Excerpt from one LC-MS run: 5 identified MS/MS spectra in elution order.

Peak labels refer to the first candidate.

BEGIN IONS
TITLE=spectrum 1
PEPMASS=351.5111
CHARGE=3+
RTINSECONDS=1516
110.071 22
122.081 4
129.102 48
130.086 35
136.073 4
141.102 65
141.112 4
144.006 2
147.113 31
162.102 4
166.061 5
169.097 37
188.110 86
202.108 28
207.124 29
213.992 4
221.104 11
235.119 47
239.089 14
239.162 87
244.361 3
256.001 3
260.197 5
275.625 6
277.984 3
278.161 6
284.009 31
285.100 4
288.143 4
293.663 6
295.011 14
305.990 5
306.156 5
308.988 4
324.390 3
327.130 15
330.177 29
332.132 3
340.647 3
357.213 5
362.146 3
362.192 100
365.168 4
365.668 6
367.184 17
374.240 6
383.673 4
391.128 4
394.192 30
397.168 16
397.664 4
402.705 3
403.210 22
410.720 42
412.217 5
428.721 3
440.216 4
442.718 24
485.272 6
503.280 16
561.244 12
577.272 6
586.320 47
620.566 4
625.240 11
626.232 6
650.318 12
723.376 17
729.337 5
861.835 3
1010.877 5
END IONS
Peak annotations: 147.113 y(1) +K; 260.197 y(2) +L; 374.240 y(3) +N; 503.280 y(4) +E; 650.318 y(5) +M[Oxidation]; 394.192 y(6)++ +H; 442.718 y(7)++ +P; 169.097 b(2) +PA; 403.210 b(4) +PH; 202.108 b(4)++; 275.625 b(5)++ +M[Oxidation]; 397.168 b(7)++ +EN; 129.102 y(1)-H2O; 130.086 y(1)-NH3; 357.213 y(3)-NH3; 485.272 y(4)-H2O; 586.320 y(5)-CH4SO; 723.376 y(6)-CH4SO; 362.192 y(6)-CH4SO++; 410.720 y(7)-CH4SO++; 141.102 a(2); 330.177 parent-CH4SO+++; 306.156 int. APH; 391.128 int. M[Oxidation]EN; 625.240 int. PHM[Oxidation]EN; 110.071 Imm-H
Possible peptides:
* PAPHM[Oxidation]ENLK, probability 0.99

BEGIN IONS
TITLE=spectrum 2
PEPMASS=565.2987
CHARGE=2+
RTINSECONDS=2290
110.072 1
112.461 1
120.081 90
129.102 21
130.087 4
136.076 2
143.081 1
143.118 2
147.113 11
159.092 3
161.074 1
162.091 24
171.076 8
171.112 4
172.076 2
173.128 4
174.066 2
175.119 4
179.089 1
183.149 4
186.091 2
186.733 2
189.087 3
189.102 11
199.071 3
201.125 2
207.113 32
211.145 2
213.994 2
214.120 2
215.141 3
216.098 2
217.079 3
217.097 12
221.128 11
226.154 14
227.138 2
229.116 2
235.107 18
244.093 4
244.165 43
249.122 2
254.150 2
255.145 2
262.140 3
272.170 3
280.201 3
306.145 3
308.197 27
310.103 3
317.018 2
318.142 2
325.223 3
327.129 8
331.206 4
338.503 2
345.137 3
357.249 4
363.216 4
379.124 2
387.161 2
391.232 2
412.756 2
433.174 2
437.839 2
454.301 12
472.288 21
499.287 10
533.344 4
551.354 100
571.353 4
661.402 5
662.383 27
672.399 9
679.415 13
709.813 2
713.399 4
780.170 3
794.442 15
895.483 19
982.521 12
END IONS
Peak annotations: 147.113 y(1) +K; 244.165 y(2) +P; 357.249 y(3) +L; 454.301 y(4) +P; 551.354 y(5) +P; 679.415 y(6) +Q; 794.442 y(7) +D; 895.483 y(8) +T; 982.521 y(9) +S; 235.107 b(2) +FS; 129.102 y(1)-H2O; 130.087 y(1)-NH3; 226.154 y(2)-H2O; 227.138 y(2)-NH3; 662.383 y(6)-NH3; 217.097 b(2)-H2O; 318.142 b(3)-H2O; 433.174 b(4)-H2O; 207.113 a(2); 171.076 int. ST-H2O; 183.149 int. PL-CO; 189.087 int. ST; 199.071 int. TD-H2O; 211.145 int. PL; 216.098 int. DQ-CO; 217.079 int. TD; 244.093 int. DQ; 308.197 int. PPL; 327.129 int. TDQ-H2O; 345.137 int. TDQ; 120.081 Imm-F
Possible peptides:
* FSTDQPPLPK, probability 0.99

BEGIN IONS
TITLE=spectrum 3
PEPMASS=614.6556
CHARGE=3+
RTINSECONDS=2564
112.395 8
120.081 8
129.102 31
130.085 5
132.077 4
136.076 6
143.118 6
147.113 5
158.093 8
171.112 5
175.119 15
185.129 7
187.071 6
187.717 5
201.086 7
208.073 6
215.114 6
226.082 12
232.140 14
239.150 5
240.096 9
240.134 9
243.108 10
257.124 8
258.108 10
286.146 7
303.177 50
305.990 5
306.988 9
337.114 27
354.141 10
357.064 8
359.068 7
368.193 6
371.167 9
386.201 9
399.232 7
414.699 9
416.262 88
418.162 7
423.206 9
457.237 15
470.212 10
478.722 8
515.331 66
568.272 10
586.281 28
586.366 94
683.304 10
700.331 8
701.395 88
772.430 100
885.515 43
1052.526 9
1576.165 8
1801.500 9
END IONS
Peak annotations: 175.119 y(1) +R; 232.140 y(2) +G; 303.177 y(3) +A; 416.262 y(4) +L; 515.331 y(5) +V; 586.366 y(6) +A; 701.395 y(7) +D; 772.430 y(8) +A; 885.515 y(9) +L; 386.201 b(3) +KQE; 457.237 b(4) +A; 586.281 b(5) +E; 700.331 b(6) +N; 414.699 b(7)++ +Q; 478.722 b(8)++ +Q; 158.093 y(1)-NH3; 215.114 y(2)-NH3; 286.146 y(3)-NH3; 399.232 y(4)-NH3; 239.150 b(2)-H2O; 240.134 b(2)-NH3; 120.081 b(2)-H2O++; 368.193 b(3)-H2O; 568.272 b(5)-H2O; 683.304 b(6)-NH3; 470.212 b(8)-NH3++; 143.118 int. AV-CO; 171.112 int. AV; 185.129 int. LA; 187.071 int. AD; 201.086 int. EA; 240.096 int. QE-H2O; 243.108 int. NQ; 257.124 int. QQ; 258.108 int. QE; 371.167 int. NQQ
Possible peptides:
* KQEAENQQLADAVLAGR via the M+1 peak, probability 0.90

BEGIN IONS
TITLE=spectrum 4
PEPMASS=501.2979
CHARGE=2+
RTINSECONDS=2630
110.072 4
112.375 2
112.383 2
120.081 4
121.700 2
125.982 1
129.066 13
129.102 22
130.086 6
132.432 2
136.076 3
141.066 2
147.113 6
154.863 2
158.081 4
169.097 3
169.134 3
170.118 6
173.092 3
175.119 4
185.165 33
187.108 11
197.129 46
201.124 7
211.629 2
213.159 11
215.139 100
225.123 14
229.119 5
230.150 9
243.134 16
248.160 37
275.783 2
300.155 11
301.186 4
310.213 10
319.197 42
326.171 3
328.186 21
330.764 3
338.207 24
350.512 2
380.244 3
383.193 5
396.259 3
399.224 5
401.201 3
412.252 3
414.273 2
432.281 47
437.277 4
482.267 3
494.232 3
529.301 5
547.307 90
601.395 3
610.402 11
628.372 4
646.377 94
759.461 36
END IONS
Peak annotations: 147.113 y(1) +K; 248.160 y(2) +T; 319.197 y(3) +A; 432.281 y(4) +I; 547.307 y(5) +D; 646.377 y(6) +V; 759.461 y(7) +I; 243.134 b(2) +EI; 129.102 y(1)-H2O; 130.086 y(1)-NH3; 230.150 y(2)-H2O; 301.186 y(3)-H2O; 414.273 y(4)-H2O; 529.301 y(5)-H2O; 628.372 y(6)-H2O; 225.123 b(2)-H2O; 338.207 b(3)-H2O; 437.277 b(4)-H2O; 215.139 a(2); 173.092 int. AT; 185.165 int. IV-CO; 201.124 int. DI-CO; 213.159 int. IV; 229.119 int. DI; 300.155 int. DIA; 328.186 int. IVD; 399.224 int. VDIA; 401.201 int. DIAT
Possible peptides:
* EIIVDIATK, probability 0.99

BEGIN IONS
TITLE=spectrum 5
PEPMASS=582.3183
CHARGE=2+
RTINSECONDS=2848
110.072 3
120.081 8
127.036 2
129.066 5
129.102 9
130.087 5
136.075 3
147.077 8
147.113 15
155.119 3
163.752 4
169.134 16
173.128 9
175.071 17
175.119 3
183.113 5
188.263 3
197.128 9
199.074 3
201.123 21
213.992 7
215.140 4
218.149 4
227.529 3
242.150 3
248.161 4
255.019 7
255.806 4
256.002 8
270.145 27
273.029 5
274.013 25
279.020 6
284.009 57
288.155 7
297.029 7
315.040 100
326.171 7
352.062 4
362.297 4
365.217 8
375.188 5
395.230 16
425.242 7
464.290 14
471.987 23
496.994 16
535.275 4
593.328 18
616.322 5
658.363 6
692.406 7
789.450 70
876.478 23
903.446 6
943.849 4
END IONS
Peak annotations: 147.113 y(1) +K; 218.149 y(2) +A; 365.217 y(3) +F; 464.290 y(4) +V; 593.328 y(5) +E; 692.406 y(6) +V; 789.450 y(7) +P; 395.230 y(7)++; 876.478 y(8) +S; 175.071 b(2) +SS; 288.155 b(3) +L; 375.188 b(4) +S; 129.102 y(1)-H2O; 130.087 y(1)-NH3; 201.123 y(2)-NH3; 270.145 b(3)-H2O; 147.077 a(2); 169.134 int. PV-CO; 197.128 int. PV; 326.171 int. PVE; 425.242 int. PVEV; 120.081 Imm-F
Possible peptides:
* SSLSPVEVFAK, probability 0.99

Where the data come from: The material is from Homo sapiens. The data were collected using HCD fragmentation.